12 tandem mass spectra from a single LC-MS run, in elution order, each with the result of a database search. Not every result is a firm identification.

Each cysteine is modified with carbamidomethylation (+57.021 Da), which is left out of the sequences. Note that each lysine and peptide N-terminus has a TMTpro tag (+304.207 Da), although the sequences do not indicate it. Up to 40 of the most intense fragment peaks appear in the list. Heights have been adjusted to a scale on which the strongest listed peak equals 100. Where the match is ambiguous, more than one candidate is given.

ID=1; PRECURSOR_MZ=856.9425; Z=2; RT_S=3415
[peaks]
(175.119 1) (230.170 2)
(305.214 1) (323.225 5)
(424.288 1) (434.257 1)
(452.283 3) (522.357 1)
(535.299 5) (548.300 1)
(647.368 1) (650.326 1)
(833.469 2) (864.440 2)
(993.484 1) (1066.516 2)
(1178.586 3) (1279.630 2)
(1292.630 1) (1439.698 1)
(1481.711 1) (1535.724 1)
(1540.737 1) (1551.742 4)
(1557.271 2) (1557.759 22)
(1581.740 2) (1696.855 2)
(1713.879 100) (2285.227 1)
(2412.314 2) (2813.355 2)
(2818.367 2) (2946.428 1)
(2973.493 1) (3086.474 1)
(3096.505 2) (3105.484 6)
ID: ENVSVTEDNFVR [0.90]
Monoisotopic mass: 1711.8702 Da | Bonds covered: 9 of 11
Peak annotations:
y1: 175.119
cleaved tag: 305.214
b1: 434.257
y4: 535.299
b2: 548.300
b3: 647.368
y5: 650.326
b5: 833.469
y9: 1066.516
b8: 1178.586
y11: 1279.630
b9: 1292.630
b10: 1439.698

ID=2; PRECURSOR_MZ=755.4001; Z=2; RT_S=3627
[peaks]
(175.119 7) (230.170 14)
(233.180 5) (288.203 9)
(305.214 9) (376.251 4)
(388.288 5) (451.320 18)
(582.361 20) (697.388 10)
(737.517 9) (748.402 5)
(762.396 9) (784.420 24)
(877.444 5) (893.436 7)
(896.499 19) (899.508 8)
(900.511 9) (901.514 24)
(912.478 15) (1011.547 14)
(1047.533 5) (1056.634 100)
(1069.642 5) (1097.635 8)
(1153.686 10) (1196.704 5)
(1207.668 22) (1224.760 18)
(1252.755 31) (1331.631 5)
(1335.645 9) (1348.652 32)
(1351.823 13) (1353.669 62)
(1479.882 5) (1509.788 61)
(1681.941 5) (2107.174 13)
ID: AQEEMISELR [0.90]
Monoisotopic mass: 1508.7829 Da | Bonds covered: 6 of 9
Peak annotations:
y1: 175.119
y2: 288.203
cleaved tag: 305.214
b1: 376.251
y6: 748.402
b4: 762.396
y7: 877.444
b5: 893.436
parent: 1509.788
Likely also present: KFGDPVVQSDMK (3+), giving y1 451.320, y2 582.361, y3 697.388, y4 784.420, y5 912.478, y6 1011.547, b4 1056.634, b5 1153.686, y8 1207.668, b6 1252.755, b7 1351.823, b8 1479.882, b10 1681.941

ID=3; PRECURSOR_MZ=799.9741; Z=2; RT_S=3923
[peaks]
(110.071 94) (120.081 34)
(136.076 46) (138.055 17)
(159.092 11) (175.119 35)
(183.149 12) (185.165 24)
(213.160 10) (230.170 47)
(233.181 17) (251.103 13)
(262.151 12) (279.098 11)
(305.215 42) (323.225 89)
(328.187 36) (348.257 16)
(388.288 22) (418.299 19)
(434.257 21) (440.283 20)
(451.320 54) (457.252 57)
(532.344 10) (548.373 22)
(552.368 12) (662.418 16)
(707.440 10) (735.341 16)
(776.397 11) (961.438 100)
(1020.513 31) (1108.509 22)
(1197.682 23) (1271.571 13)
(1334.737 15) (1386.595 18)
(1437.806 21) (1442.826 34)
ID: AALFENTPK [0.70]; or another sequence or form [0.30]
Peak annotations:
immonium F: 120.081
cleaved tag: 305.215
a1: 348.257
y1: 451.320
y2: 548.373
b4: 707.440

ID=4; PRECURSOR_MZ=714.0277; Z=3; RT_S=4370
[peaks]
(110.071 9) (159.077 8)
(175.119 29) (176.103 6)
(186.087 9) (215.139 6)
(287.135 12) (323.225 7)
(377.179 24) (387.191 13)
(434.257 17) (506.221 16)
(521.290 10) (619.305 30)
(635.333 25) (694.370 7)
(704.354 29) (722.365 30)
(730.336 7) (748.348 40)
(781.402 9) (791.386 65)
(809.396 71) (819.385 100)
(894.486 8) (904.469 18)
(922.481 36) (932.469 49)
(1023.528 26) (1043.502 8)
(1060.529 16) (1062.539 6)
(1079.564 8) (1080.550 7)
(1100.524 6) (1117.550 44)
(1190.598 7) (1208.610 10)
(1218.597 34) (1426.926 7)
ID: ESNSSLTGQLAELESDR [0.99]
Monoisotopic mass: 2139.0616 Da | Bonds covered: 15 of 16
Peak annotations:
internal TG: 159.077
y1: 175.119
internal GQ: 186.087
internal LT: 215.139
internal TGQ: 287.135
y3: 377.179
b1: 434.257
y4: 506.221
b2: 521.290
y5: 619.305
b3: 635.333
a4: 694.370
b4-H2O: 704.354
b4: 722.365
y6-H2O: 730.336
y6: 748.348
a5: 781.402
b5-H2O: 791.386
b5: 809.396
y7: 819.385
a6: 894.486
b6-H2O: 904.469
b6: 922.481
y8: 932.469
b7: 1023.528
y9-NH3: 1043.502
y9: 1060.529
b8-H2O: 1062.539
b8: 1080.550
y10-NH3: 1100.524
y10: 1117.550
b9-H2O: 1190.598
b9: 1208.610
y11: 1218.597

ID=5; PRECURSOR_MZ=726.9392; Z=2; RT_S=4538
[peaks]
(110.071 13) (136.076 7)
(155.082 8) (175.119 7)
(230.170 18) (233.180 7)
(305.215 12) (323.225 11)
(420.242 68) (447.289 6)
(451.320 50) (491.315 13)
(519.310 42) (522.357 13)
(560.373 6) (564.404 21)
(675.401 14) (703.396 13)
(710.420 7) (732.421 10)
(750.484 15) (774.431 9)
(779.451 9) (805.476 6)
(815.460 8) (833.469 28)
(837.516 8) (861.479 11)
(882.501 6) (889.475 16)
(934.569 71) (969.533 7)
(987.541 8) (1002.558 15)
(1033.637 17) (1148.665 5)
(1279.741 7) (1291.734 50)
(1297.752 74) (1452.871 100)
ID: DVPSWLK [0.99]
Monoisotopic mass: 1451.8633 Da | Bonds covered: 6 of 6
Peak annotations:
cleaved tag: 305.215
b1: 420.242
y1: 451.320
a2: 491.315
b2: 519.310
y2: 564.404
a4: 675.401
b4: 703.396
y3: 750.484
y4: 837.516
a5: 861.479
b5: 889.475
y5: 934.569
b6: 1002.558
y6: 1033.637
parent: 1452.871

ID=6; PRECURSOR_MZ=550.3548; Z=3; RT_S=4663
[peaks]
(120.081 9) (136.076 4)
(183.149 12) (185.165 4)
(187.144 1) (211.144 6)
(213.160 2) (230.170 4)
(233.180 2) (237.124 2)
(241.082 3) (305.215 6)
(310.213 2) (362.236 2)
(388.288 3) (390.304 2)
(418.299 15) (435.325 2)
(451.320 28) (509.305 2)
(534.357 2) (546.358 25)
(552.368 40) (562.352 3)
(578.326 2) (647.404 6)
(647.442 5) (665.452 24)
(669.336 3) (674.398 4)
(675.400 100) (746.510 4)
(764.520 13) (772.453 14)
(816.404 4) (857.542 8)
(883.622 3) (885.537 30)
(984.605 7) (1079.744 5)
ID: LQEPIVLTK [0.99]
Monoisotopic mass: 1648.0420 Da | Bonds covered: 8 of 8
Peak annotations:
internal PI-CO: 183.149
internal IV-CO: 185.165
internal PI: 211.144
internal IV: 213.160
cleaved tag: 305.215
internal PIV: 310.213
a1: 390.304
b1: 418.299
y1: 451.320
y2-H2O: 534.357
b2: 546.358
y2: 552.368
a3: 647.404
y3-H2O: 647.442
y3: 665.452
b3: 675.400
y4-H2O: 746.510
y4: 764.520
b4: 772.453
a5: 857.542
b5: 885.537
b6: 984.605

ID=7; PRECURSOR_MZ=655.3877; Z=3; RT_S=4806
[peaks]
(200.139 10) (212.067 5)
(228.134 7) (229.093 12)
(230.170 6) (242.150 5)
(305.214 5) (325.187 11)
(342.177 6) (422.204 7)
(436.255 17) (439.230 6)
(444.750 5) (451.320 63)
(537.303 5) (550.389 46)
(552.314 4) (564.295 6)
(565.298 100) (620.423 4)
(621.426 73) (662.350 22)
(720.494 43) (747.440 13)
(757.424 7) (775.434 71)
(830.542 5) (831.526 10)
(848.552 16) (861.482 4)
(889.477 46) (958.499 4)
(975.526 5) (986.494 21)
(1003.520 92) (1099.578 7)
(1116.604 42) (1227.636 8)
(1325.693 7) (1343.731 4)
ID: MEPLNNLQVAVK [0.99]
Monoisotopic mass: 1963.1422 Da | Bonds covered: 11 of 11
Peak annotations:
internal LN-CO: 200.139
internal LN: 228.134
internal NN: 229.093
internal LQ: 242.150
cleaved tag: 305.214
internal PLN: 325.187
internal LNN: 342.177
b1: 436.255
internal PLNN: 439.230
y1: 451.320
a2: 537.303
y2: 550.389
internal PLNNL: 552.314
b2: 565.298
y3: 621.426
b3: 662.350
y4: 720.494
a4: 747.440
b4-H2O: 757.424
b4: 775.434
y5-NH3: 831.526
y5: 848.552
a5: 861.482
b5: 889.477
a6: 975.526
b6-NH3: 986.494
b6: 1003.520
b7-NH3: 1099.578
b7: 1116.604
b8-NH3: 1227.636
b9: 1343.731

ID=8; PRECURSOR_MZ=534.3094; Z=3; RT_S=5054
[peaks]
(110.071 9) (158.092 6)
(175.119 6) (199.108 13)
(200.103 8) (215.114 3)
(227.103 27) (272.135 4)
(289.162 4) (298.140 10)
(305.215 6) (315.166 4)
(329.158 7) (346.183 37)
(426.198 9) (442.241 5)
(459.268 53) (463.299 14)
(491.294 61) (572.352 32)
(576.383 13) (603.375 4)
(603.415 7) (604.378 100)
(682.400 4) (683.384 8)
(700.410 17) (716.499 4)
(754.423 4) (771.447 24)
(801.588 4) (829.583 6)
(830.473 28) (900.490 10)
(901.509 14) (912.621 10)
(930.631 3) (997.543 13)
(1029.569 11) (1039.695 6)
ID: WIPEAQILGGGR [0.99]
Monoisotopic mass: 1599.9058 Da | Bonds covered: 10 of 11
Peak annotations:
y1-NH3: 158.092
y1: 175.119
internal PE-CO: 199.108
internal AQ: 200.103
y2-NH3: 215.114
internal PE: 227.103
y3-NH3: 272.135
y3: 289.162
internal PEA: 298.140
cleaved tag: 305.215
y4-NH3: 329.158
y4: 346.183
internal PEAQ: 426.198
y5-NH3: 442.241
y5: 459.268
a1: 463.299
b1: 491.294
y6: 572.352
a2: 576.383
b2: 604.378
y7-NH3: 683.384
y7: 700.410
y8-NH3: 754.423
y8: 771.447
b4: 830.473
y9: 900.490
b5: 901.509
y10: 997.543
b6: 1029.569

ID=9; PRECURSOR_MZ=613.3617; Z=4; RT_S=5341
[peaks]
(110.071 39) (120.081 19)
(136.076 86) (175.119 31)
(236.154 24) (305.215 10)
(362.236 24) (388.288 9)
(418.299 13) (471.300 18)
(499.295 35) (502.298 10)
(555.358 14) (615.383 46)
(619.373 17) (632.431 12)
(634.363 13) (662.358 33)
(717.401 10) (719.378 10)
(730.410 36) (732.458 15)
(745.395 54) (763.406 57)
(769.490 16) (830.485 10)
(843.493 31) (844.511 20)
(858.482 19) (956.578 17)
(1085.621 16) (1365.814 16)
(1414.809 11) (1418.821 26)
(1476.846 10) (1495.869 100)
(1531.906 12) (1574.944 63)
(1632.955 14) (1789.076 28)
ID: GHYTIGKEIIDLVLDR [0.99]
Monoisotopic mass: 2449.4190 Da | Bonds covered: 12 of 15
Peak annotations:
immonium H: 110.071
immonium Y: 136.076
y1: 175.119
cleaved tag: 305.215
b1: 362.236
a2: 471.300
b2: 499.295
y4: 502.298
y5: 615.383
internal GKE: 619.373
a3: 634.363
b3: 662.358
y6: 730.410
internal IGKE: 732.458
b4-H2O: 745.395
b4: 763.406
y7: 843.493
y12^2+: 844.511
b5-H2O: 858.482
y8: 956.578
y9: 1085.621
b7: 1365.814
b8-H2O: 1476.846
y11: 1574.944
y13: 1789.076

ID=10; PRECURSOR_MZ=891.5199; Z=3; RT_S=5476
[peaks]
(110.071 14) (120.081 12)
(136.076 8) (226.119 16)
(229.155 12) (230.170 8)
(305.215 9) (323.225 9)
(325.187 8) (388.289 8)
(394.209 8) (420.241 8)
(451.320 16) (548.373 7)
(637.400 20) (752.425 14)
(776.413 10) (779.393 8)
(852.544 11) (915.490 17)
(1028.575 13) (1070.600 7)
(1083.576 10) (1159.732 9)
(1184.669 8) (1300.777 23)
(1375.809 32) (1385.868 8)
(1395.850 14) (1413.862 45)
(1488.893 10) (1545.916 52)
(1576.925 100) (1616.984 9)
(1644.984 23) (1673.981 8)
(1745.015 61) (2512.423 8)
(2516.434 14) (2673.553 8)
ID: DKPPLTDLGVLYDWK [0.99]
Monoisotopic mass: 2671.5407 Da | Bonds covered: 11 of 14
Peak annotations:
immonium Y: 136.076
cleaved tag: 305.215
b1: 420.241
y1: 451.320
y2: 637.400
y3: 752.425
b2: 852.544
y4: 915.490
y5: 1028.575
b5: 1159.732
y7: 1184.669
b7: 1375.809
b8: 1488.893
b9: 1545.916
a10: 1616.984
b10: 1644.984

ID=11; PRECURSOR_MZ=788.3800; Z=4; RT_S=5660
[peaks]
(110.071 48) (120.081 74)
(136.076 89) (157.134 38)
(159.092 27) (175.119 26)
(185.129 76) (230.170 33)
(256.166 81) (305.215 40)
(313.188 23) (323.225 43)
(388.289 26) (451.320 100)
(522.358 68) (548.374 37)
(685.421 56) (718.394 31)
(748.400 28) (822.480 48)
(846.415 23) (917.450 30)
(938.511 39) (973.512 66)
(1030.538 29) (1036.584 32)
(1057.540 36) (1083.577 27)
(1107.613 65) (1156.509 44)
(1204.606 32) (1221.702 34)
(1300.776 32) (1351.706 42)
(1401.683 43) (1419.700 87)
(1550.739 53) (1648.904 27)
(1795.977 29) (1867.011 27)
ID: LDWSHNFTNMLGYTEPQFTELM[+15.9949]R [0.55]; or another sequence or form [0.45]
Peak annotations:
immonium H: 110.071
immonium F: 120.081
immonium Y: 136.076
immonium W: 159.092
y1: 175.119
cleaved tag: 305.215
y6-CH4SO: 748.400
y8-CH4SO: 973.512
b6: 1057.540
b7: 1204.606
b9-H2O: 1401.683
b9: 1419.700
b10: 1550.739

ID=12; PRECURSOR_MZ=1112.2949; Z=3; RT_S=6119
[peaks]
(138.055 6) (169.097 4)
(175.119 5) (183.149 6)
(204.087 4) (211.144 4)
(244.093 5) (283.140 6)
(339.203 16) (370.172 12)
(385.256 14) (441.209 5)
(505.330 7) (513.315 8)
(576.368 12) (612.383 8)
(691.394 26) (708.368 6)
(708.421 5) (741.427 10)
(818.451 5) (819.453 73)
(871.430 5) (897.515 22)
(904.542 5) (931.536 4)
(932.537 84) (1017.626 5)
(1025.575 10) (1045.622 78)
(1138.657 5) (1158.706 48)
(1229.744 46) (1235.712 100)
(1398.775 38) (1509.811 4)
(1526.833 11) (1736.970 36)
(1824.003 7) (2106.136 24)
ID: SLADQLLIAPANSPLQYPLQGVEVQPLR [0.99]
Monoisotopic mass: 3333.8621 Da | Bonds covered: 21 of 27
Peak annotations:
internal AP: 169.097
y1: 175.119
internal PL-CO: 183.149
internal PL: 211.144
internal DQ: 244.093
internal PAN: 283.140
internal PLQ: 339.203
internal PANS: 370.172
y3: 385.256
b2: 505.330
y4: 513.315
b3: 576.368
y5: 612.383
b4: 691.394
y6: 741.427
b5: 819.453
y8: 897.515
a6: 904.542
b6: 932.537
a7: 1017.626
y9: 1025.575
b7: 1045.622
y10: 1138.657
b8: 1158.706
b9: 1229.744
y11: 1235.712
y12: 1398.775
y13-NH3: 1509.811
y13: 1526.833
y15: 1736.970
y16: 1824.003
y19: 2106.136

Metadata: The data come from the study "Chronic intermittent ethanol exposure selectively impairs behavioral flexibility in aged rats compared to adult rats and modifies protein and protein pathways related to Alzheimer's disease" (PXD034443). Taxon: Rattus norvegicus. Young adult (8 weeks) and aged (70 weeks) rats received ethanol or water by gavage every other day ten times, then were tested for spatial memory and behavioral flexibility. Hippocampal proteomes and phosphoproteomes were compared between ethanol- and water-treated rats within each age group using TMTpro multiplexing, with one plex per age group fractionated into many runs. Conditions of this sample: material: hippocampus; time: young adult (8 weeks old at start); tmt mix: ethanol gavage and water gavage rats; fraction: 10. The peptides come from proteins digested with trypsin. MS/MS acquired on Q Exactive HF.